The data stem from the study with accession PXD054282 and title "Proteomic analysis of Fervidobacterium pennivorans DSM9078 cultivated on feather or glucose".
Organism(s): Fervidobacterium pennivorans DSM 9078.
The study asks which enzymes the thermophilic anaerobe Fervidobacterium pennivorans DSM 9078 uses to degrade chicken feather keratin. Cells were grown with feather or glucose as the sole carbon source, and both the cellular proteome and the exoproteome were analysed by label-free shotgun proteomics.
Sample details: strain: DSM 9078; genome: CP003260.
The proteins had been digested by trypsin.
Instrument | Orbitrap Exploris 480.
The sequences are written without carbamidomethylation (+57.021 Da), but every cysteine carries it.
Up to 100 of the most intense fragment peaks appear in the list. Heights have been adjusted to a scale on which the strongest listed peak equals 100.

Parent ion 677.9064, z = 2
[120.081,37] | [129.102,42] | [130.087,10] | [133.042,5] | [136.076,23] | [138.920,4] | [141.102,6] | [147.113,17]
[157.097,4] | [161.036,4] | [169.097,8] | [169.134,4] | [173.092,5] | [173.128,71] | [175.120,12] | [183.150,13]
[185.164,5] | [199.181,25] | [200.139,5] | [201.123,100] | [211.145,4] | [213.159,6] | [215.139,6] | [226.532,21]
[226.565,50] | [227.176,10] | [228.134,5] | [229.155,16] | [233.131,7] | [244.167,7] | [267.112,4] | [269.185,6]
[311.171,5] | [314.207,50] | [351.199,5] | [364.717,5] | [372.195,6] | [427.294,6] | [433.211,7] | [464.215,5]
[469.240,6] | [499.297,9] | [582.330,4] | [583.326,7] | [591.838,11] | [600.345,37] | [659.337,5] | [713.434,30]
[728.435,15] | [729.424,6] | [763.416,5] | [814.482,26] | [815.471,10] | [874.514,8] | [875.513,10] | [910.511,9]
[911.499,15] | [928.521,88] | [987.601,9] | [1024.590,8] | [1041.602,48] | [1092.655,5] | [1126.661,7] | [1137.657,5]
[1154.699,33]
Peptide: TVLINTITNRPL [99%]
Modified residues: none; Formula: C60H107N17O18; Mass error: +0.2 ppm; Matched intensity: 61%; Bond coverage: 8 of 11; Protein: Maltose/maltodextrin transport system permease protein (Ferpe_0983, H9UC50); Species: Fervidobacterium pennivorans; Neutral mass: 1353.798 Da; Peptide ends: one end was not made by the enzyme; Order not fixed by the main ion series: T1-V2, N9-R10, P11-L12
Fragment ions: 173.128 [a2]; 185.164 [int. VL-CO]; 199.181 [int. LI-CO]; 200.139 [int. IN-CO]; 201.123 [b2]; 211.145 [y2-H2O]; 213.159 [int. VL]; 215.139 [int. TI]; 227.176 [int. LI]; 228.134 [int. IN]; 229.155 [y2]; 314.207 [b3]; 427.294 [b4]; 499.297 [y4]; 582.330 [y5-H2O]; 583.326 [y5-NH3]; 600.345 [y5]; 713.434 [y6]; 814.482 [y7]; 910.511 [y8-H2O]; 911.499 [y8-NH3]; 928.521 [y8]; 1024.590 [y9-NH3]; 1041.602 [y9]; 1126.661 [b10]; 1137.657 [y10-NH3]; 1154.699 [y10]